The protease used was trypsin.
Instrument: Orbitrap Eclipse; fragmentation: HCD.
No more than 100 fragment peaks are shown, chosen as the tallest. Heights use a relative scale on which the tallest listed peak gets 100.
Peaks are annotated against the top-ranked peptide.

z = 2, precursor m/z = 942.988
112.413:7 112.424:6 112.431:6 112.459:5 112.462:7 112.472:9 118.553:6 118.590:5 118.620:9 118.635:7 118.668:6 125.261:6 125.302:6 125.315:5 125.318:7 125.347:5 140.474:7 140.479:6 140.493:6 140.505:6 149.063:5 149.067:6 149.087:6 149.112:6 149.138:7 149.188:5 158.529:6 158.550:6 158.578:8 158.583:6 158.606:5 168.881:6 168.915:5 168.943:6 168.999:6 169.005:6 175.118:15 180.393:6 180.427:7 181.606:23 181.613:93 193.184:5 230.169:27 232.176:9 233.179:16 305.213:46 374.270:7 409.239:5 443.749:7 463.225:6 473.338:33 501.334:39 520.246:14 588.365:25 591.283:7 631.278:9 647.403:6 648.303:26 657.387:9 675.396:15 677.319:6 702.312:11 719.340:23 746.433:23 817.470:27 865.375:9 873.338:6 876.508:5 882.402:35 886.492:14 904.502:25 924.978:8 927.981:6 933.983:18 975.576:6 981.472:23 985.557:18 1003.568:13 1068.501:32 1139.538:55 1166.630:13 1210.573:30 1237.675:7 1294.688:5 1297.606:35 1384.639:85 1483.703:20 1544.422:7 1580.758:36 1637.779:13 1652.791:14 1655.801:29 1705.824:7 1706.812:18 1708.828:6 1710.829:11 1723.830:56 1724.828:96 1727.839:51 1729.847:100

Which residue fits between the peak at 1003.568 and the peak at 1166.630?
A residue mass of 163.063, that of tyrosine (Y), matches the observed gap of 163.062.

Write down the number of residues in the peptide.
It contains 18 residues.

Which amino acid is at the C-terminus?
Arginine [R].

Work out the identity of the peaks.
{"175.118": "y1", "463.225": "y5", "520.246": "y6", "591.283": "y7", "648.303": "y8", "719.340": "y9", "882.402": "y10", "981.472": "y11", "1068.501": "y12", "1139.538": "y13", "1210.573": "y14", "1297.606": "y15", "1384.639": "y16", "1483.703": "y17", "501.334": "b2", "588.365": "b3", "675.396": "b4", "746.433": "b5", "817.470": "b6", "904.502": "b7", "1003.568": "b8", "1166.630": "b9", "1237.675": "b10", "1294.688": "b11", "631.278": "y8-NH3", "702.312": "y9-NH3", "865.375": "y10-NH3", "657.387": "b4-H2O", "886.492": "b7-H2O", "985.557": "b8-H2O", "374.270": "a1", "473.338": "a2", "647.403": "a4", "876.508": "a7", "975.576": "a8", "933.983": "prec-H2O²⁺", "305.213": "intact tag"}

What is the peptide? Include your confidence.
[TMTpro]-PVSSAASVYAGAGGSGSR
Chance of being right: 0.99

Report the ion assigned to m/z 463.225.
The signal at m/z 463.225 corresponds to y5, namely the last 5 residues (GSGSR), charge 1+.

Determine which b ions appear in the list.
b2, b3, b4, b5, b6, b7, b8, b9, b10 and b11.

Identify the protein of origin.
Keratin, type I cytoskeletal 18 (KRT18, P05783), residues 28 to 45.

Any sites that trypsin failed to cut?
None.